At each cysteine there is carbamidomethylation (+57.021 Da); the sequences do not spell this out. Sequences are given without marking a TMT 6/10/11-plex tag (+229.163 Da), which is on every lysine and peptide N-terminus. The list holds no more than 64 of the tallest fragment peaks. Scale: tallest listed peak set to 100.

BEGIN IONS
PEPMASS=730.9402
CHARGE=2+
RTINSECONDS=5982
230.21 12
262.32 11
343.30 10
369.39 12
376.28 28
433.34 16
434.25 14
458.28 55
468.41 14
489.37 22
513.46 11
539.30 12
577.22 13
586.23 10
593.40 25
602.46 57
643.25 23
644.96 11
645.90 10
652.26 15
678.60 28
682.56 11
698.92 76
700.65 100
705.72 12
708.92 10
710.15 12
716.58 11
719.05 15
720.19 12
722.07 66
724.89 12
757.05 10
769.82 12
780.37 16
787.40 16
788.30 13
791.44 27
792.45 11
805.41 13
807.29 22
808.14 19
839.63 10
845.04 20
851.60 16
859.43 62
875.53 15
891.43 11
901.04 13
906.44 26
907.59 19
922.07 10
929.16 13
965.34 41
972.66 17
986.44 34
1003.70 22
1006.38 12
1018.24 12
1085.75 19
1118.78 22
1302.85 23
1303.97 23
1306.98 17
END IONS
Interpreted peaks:
- y1, 376.28
- y2, 489.37
- y3, 602.46
- y6, 875.53
- y7, 1003.70
- b1, 343.30
- b2, 458.28
- b3, 586.23
- b4, 643.25
- b6, 859.43
- b7, 972.66
- b8, 1085.75
- precursor-H2O++, 722.07
Putative IDs:
  LDQGTDILK, 0.99
Bonds covered: 7 of 8
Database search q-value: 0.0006
Protein's organism: Paratrimastix pyriformis
Observed mass: 1459.866 Da
Residues whose order the peaks leave open: T5-D6

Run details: This sample is of Paratrimastix pyriformis origin. Sample details: material: cells; tmt channels: differential centrifugation subcellular fractions (LOPIT). Digestion: trypsin. The spectra come from Orbitrap Fusion, and fragmentation was by CID. Low-resolution MS/MS; allow 0.5 m/z on fragment masses.